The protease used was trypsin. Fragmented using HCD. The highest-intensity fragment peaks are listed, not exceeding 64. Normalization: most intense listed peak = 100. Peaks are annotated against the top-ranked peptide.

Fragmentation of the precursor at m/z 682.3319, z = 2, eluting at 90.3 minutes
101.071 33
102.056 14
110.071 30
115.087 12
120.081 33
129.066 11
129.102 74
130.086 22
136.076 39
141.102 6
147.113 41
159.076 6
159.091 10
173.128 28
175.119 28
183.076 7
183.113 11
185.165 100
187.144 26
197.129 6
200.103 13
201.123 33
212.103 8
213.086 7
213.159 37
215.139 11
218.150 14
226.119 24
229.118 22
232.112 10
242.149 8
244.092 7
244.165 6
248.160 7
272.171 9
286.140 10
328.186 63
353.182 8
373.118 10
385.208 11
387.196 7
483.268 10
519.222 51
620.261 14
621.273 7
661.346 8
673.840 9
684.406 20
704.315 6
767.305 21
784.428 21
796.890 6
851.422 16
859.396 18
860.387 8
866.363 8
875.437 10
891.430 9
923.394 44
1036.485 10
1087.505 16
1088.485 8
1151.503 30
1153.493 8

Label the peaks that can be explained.
147.113 y1, 519.222 y4, 767.305 y6, 923.394 y8, 1036.485 y9, 1151.503 y10, 213.159 b2, 328.186 b3, 129.102 y1-H2O, 130.086 y1-NH3, 859.396 y8-CH4SO, 1087.505 y10-CH4SO, 185.165 a2, 286.140 int DLG, 373.118 int PC(cam)D, 385.208 int DLGV

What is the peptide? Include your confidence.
{"VIDLGVM(ox)TPC(cam)DK": 0.99}

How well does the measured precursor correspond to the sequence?
The theoretical m/z is 682.3334, which gives an error of -2.3 ppm.

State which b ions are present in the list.
b2 and b3.